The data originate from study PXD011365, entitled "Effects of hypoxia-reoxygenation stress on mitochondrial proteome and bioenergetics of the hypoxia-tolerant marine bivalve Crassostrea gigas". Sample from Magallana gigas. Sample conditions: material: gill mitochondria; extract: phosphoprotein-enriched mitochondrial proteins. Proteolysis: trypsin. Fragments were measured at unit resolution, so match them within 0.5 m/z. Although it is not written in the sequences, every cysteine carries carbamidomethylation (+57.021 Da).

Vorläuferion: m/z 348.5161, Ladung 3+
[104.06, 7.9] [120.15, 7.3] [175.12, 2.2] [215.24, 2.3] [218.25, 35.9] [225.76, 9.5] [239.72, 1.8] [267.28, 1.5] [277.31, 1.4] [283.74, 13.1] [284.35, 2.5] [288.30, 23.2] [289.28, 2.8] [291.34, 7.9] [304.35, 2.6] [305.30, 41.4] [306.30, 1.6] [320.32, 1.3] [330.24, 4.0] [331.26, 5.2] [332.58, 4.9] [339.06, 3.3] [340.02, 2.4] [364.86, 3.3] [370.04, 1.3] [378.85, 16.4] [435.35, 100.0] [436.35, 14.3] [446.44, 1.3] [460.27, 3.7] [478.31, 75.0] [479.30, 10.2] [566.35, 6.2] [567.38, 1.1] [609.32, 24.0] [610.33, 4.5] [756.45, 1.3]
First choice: KDSFMFIR
Reliability: 99%
Molecular formula: C48H74N12O12S | Intensity explained: 88% | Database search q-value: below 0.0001 | Observed mass: 1042.526 Da
Annotation: 104.06 = Imm-M | 120.15 = Imm-F | 175.12 = y1 | 218.25 = y3 2+ | 283.74 = y4 2+ | 288.30 = y2 | 305.30 = b5 2+ | 331.26 = b3 | 378.85 = b6 2+ | 435.35 = y3 | 436.35 = y3 13C | 460.27 = b4-H2O | 478.31 = b4 | 479.30 = b4 13C | 566.35 = y4 | 567.38 = y4 13C | 609.32 = b5 | 610.33 = b5 13C | 756.45 = b6